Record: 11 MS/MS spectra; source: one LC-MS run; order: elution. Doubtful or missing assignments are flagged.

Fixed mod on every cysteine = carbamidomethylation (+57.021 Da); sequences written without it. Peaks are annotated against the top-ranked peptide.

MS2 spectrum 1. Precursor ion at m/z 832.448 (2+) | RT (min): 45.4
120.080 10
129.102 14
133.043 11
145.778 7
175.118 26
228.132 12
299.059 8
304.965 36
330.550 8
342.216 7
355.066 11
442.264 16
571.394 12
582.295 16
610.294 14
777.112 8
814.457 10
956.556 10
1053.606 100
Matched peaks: 175.118 [y1], 571.394 [y5], 956.556 [y9], 1053.606 [y10], 228.132 [b2], 610.294 [b6], 342.216 [y3-NH3], 582.295 [a6]
What it could be: {"VQSGTHPAAQDVLALR isolated at M+1": "90%"}
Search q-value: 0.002
Protein match: LETM1 domain-containing protein 1 (Letmd1, Q924L1)

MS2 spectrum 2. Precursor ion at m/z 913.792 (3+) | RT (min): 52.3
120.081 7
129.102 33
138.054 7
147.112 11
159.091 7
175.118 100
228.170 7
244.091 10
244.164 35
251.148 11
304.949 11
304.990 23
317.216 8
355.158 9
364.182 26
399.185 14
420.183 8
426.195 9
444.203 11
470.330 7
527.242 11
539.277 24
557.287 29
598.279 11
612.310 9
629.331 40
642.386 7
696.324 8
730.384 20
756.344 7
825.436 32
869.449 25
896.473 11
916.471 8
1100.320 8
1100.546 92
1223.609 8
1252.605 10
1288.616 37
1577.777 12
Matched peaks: 175.118 [y1], 629.331 [y6], 730.384 [y7], 916.471 [y8], 1100.546 [y10], 1288.616 [y12], 228.170 [b2], 825.436 [b8], 1223.609 [b12], 612.310 [b12²⁺], 244.091 [DQ internal], 355.158 [PEQ internal], 399.185 [PSVD internal], 426.195 [PEQA internal], 527.242 [PEQAT internal], 598.279 [PEQATA internal], 159.091 [immonium W]
What it could be: {"KVPEQATAPSVDQVSTPSWTPQASAR isolated at M+1": "90%"}
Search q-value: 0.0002
Protein match: TATA box-binding protein-associated factor RNA polymerase I subunit C (Taf1c, Q6PDZ2)

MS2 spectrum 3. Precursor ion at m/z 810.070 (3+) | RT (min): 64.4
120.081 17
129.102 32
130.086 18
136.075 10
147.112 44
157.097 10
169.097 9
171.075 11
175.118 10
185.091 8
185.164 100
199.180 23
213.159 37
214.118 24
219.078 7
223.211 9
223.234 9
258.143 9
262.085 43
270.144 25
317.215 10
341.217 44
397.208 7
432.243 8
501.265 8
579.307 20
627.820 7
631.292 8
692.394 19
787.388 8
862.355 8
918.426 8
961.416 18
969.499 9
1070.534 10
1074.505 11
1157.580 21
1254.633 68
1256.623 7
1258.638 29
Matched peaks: 147.112 [y1], 317.215 [y3], 432.243 [y4], 579.307 [y5], 692.394 [y6], 969.499 [y8], 1157.580 [y10], 1254.633 [y11], 627.820 [y11²⁺], 213.159 [b2], 1074.505 [b11], 129.102 [y1-H2O], 130.086 [y1-NH3], 185.164 [a2], 157.097 [PS-CO internal], 185.091 [PS internal], 120.081 [immonium F], 136.075 [immonium Y]
What it could be: {"IVSSGN(+0.98)GKNESVPSTNYLFDAVK isolated at M+1": "75%", "IVSSGNGKN(+0.98)ESVPSTNYLFDAVK isolated at M+1": "15%"}
Protein match: Cohesin subunit SA-3 (Stag3, O70576)

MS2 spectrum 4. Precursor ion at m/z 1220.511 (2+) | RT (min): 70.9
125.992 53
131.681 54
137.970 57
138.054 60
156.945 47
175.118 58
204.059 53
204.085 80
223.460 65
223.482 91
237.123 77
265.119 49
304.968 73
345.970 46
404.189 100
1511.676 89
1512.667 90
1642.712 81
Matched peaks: 175.118 [y1], 404.189 [y4], 1511.676 [y14], 1642.712 [y15], 265.119 [b2], 237.123 [a2], 1512.667 [y14 M+1]
What it could be: {"TYMSENAMGSTMVEEQFVGGDR isolated at M+1": "60%"}

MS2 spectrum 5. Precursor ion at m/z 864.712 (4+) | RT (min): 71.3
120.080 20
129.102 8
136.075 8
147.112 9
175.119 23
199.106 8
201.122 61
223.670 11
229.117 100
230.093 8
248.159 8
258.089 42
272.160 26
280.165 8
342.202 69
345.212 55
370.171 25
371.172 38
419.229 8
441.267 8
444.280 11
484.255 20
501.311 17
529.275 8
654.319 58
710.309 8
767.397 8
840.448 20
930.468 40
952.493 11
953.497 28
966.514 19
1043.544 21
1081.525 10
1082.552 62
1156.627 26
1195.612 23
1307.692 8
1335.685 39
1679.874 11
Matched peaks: 147.112 [y1], 248.159 [y2], 345.212 [y3], 444.280 [y4], 840.448 [y16²⁺], 229.117 [b2], 342.202 [b3], 441.267 [b4], 1335.685 [b13], 129.102 [y1-H2O], 201.122 [a2], 1307.692 [a13], 370.171 [PTGN internal]
What it could be: {"DLIVPTGNPQDGKDLIVPTGNPQDGKDLIVPTK isolated at M+1": "90%"}
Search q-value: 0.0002
Protein match: Tip-associated protein (Nxf2, Q4ZGD8)

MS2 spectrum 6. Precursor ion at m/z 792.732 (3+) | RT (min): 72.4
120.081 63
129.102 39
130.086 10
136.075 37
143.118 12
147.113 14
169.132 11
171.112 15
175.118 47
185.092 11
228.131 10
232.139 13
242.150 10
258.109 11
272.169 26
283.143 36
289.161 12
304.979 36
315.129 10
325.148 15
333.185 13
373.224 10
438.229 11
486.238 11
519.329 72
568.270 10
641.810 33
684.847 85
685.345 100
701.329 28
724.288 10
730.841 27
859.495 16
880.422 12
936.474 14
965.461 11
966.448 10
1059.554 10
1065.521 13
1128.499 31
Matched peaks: 147.113 [y1], 519.329 [y4], 936.474 [y8], 1065.521 [y9], 486.238 [b5], 129.102 [y1-H2O], 130.086 [y1-NH3], 169.132 [a2], 315.129 [GQE internal], 373.224 [PFK internal], 120.081 [immonium F]
What it could be: {"VPSAMVGLGQEIQEQSSDPFKK isolated at M+1": "60%"}

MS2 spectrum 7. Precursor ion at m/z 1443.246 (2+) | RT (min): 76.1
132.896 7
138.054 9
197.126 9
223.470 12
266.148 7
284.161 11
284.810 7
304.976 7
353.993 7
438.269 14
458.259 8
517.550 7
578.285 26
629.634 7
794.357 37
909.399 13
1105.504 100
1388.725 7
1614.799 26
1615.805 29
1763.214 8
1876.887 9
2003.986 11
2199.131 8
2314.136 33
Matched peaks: 578.285 [y6], 794.357 [y8], 909.399 [y9], 1105.504 [y11], 1388.725 [y14], 1614.799 [y16], 2003.986 [y20], 284.161 [b3-H2O], 438.269 [PVIQ internal], 1615.805 [y16 M+1]
What it could be: {"LSTVVAPVIQSSSPEGLIPVDTDSASASR isolated at M+2": "85%"}
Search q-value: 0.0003
Protein match: tRNA (32-2'-O)-methyltransferase regulator THADA (Thada, A8C756)

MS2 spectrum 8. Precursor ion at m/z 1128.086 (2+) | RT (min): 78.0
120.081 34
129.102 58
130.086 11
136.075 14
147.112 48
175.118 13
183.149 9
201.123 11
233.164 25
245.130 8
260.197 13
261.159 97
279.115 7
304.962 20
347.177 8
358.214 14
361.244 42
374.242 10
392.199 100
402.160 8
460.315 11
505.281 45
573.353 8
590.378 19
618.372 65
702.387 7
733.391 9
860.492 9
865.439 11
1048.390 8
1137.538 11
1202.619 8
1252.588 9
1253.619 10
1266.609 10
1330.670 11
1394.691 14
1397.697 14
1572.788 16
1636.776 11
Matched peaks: 147.112 [y1], 260.197 [y2], 361.244 [y3], 460.315 [y4], 1137.538 [y10], 1266.609 [y11], 1394.691 [y12], 261.159 [b2], 392.199 [b3], 505.281 [b4], 618.372 [b5], 860.492 [b7], 1636.776 [b13], 129.102 [y1-H2O], 130.086 [y1-NH3], 1572.788 [b13-CH4SO], 233.164 [a2], 201.123 [TV internal], 245.130 [ML internal], 279.115 [FM internal], 358.214 [MLL internal], 120.081 [immonium F]
What it could be: {"LFMLLLEKEEQM(+15.99)DGTVTLK isolated at M+1": "99%"}
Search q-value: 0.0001
Protein match: DNA damage-binding protein 1 (Ddb1, Q3U1J4)

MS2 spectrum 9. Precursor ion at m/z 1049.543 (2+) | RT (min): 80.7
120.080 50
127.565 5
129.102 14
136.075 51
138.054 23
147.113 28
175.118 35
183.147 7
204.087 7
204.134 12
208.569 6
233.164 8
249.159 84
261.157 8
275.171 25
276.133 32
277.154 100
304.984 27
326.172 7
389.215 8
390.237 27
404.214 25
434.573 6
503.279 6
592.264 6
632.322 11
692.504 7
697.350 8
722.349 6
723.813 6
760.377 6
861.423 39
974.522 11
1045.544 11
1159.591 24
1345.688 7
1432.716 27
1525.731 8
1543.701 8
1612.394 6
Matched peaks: 147.113 [y1], 204.134 [y2], 275.171 [y3], 404.214 [y4], 503.279 [y5], 632.322 [y6], 760.377 [y7], 861.423 [y8], 974.522 [y9], 1045.544 [y10], 1159.591 [y11], 1345.688 [y13], 1432.716 [y14], 277.154 [b2], 390.237 [b3], 129.102 [y1-H2O], 249.159 [a2], 233.164 [IF-CO internal], 261.157 [IF internal], 276.133 [FQ internal], 389.215 [IFQ internal], 120.080 [immonium F], 136.075 [immonium Y]
What it could be: {"YIIFQSSVNALTQEVEAGK isolated at M+1": "99%"}
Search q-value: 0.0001
Protein match: LEK1 (Cenpf, Q155P7)

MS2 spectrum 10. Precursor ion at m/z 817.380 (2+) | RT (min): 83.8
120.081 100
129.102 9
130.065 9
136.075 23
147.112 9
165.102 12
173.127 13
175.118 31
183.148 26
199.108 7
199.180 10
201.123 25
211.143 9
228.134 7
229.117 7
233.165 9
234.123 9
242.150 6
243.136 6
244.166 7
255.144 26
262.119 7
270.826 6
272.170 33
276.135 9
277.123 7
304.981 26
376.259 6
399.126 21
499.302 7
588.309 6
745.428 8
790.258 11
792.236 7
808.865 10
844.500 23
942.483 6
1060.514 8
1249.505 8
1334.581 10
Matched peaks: 175.118 [y1], 272.170 [y2], 499.302 [y4], 745.428 [y6], 844.500 [y7], 262.119 [b2], 399.126 [b3], 790.258 [b6], 1249.505 [b10], 255.144 [y2-NH3], 234.123 [a2], 808.865 [precursor-NH3²⁺], 183.148 [IP-CO internal], 211.143 [IP internal], 228.134 [NI internal], 120.081 [immonium F]
What it could be: {"NFDFEDVFVNIPR and a sodium ion in place of a proton (+21.982 Da), position not fixed by the fragments": "90%"}
Protein match: NADH dehydrogenase [ubiquinone] 1 alpha subcomplex subunit 9, mitochondrial (Ndufa9, Q9DC69)

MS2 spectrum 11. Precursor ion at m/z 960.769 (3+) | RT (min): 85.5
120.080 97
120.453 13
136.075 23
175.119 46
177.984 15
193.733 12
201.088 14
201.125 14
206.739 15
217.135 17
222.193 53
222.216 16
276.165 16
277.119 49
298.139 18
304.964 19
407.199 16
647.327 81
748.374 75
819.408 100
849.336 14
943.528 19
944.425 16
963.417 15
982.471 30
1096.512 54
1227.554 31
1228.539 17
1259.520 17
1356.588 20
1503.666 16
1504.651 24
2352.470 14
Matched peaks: 175.119 [y1], 276.165 [y2], 647.327 [y5], 748.374 [y6], 819.408 [y7], 982.471 [y8], 1096.512 [y9], 1227.554 [y10], 1356.588 [y11], 1503.666 [y12], 849.336 [b9], 944.425 [b10-H2O], 201.125 [TV internal], 277.119 [FE internal], 120.080 [immonium F], 136.075 [immonium Y]
What it could be: {"ADGQGSTTMLVDTVFEMNYATGQWTR isolated at M+1": "90%"}
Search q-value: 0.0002
Protein match: Negative elongation factor A (Nelfa, Q8BG30)

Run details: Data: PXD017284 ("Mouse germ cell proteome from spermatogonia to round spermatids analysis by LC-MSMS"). Sample source (organism): Mus musculus. Conditions of this sample: material: male germ cells; fraction: fraction 3. The proteins were cleaved with trypsin. Acquisition details: instrument Q Exactive HF, fragmentation HCD.